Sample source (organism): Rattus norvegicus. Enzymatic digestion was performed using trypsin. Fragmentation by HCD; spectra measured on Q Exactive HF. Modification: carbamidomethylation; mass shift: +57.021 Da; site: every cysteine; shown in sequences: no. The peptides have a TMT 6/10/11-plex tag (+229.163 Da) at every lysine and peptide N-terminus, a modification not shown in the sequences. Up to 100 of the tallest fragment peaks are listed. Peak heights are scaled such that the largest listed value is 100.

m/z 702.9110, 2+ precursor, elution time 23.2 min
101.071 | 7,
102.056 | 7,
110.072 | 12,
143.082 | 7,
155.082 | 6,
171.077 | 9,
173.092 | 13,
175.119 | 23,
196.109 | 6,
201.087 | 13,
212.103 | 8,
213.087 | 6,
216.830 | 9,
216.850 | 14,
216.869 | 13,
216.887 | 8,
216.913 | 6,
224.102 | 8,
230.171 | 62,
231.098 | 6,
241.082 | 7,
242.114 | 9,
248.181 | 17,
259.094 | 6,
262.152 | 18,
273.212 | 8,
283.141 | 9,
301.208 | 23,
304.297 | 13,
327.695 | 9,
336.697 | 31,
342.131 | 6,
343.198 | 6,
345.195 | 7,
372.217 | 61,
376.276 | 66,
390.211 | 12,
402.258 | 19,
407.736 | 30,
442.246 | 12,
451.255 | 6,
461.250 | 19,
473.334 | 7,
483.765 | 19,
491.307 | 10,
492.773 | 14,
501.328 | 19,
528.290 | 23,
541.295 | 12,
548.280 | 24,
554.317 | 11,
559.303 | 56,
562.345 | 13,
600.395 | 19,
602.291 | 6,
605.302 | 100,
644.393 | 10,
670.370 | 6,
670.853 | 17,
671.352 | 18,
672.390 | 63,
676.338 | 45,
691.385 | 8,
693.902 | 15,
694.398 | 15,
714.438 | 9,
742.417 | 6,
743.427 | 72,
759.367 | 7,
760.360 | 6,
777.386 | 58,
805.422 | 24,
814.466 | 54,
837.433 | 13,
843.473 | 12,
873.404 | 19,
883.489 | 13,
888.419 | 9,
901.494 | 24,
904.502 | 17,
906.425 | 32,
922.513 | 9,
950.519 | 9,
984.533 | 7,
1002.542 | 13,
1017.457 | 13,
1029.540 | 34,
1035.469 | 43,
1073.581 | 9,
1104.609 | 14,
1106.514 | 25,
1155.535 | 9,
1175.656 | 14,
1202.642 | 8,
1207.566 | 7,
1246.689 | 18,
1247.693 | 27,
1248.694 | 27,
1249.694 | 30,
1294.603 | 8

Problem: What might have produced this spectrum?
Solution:
1. ATVVNEADK (0.99)

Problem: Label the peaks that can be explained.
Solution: 102.056 (Imm-E) | 230.171 (cleaved tag) | 273.212 (a1) | 301.208 (b1) | 376.276 (y1) | 402.258 (b2) | 473.334 (a3) | 491.307 (y2) | 501.328 (b3) | 562.345 (y3) | 600.395 (b4) | 691.385 (y4) | 693.902 (precursor-H2O++) | 694.398 (precursor-NH3++) | 714.438 (b5) | 805.422 (y5) | 843.473 (b6) | 904.502 (y6) | 1029.540 (b8) | 1104.609 (y8)

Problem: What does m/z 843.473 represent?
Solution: Peak at m/z 843.473, assigned b6: the first 6 residues (ATVVNE), charge 1+.

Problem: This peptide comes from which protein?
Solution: Aminopeptidase (Anpep, G3V7W7), residues 818 to 826.